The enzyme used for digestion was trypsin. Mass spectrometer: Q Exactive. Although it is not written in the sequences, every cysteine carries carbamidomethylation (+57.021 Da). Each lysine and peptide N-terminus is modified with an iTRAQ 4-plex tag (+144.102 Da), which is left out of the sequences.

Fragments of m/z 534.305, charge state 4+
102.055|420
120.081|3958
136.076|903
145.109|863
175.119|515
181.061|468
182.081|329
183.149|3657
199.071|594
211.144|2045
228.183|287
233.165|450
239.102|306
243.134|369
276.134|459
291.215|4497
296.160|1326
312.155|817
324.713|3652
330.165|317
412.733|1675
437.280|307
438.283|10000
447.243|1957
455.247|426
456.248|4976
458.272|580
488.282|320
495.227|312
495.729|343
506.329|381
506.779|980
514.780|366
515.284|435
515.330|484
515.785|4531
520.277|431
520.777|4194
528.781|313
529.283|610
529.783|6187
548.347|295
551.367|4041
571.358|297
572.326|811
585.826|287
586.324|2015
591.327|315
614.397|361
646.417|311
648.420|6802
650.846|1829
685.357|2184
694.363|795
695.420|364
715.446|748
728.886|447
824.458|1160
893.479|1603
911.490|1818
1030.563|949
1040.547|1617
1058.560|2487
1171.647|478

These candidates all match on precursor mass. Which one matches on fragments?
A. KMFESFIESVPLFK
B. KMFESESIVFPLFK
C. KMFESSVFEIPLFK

Which one? A, KMFESFIESVPLFK. Matched fragment ions of the b and y series: 17 for A, 13 for B and 11 for C.

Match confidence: secure, 99%
Explained peaks:
291.215 → y1 +K
438.283 → y2 +F
551.367 → y3 +L
648.420 → y4 +P
324.713 → y4++
548.347 → b2 +KM
695.420 → b3 +F
824.458 → b4 +E
412.733 → b4++
911.490 → b5 +S
456.248 → b5++
1058.560 → b6 +F
529.783 → b6++
1171.647 → b7 +I
586.324 → b7++
650.846 → b8++ +E
694.363 → b9++ +S
893.479 → b5-H2O
447.243 → b5-H2O++
1040.547 → b6-H2O
520.777 → b6-H2O++
685.357 → b9-H2O++
1030.563 → a6
183.149 → int(PL-CO)
211.144 → int(PL)
243.134 → int(IE)
312.155 → int(IES-H2O)
330.165 → int(IES)
102.055 → E immonium
120.081 → F immonium
145.109 → tag ion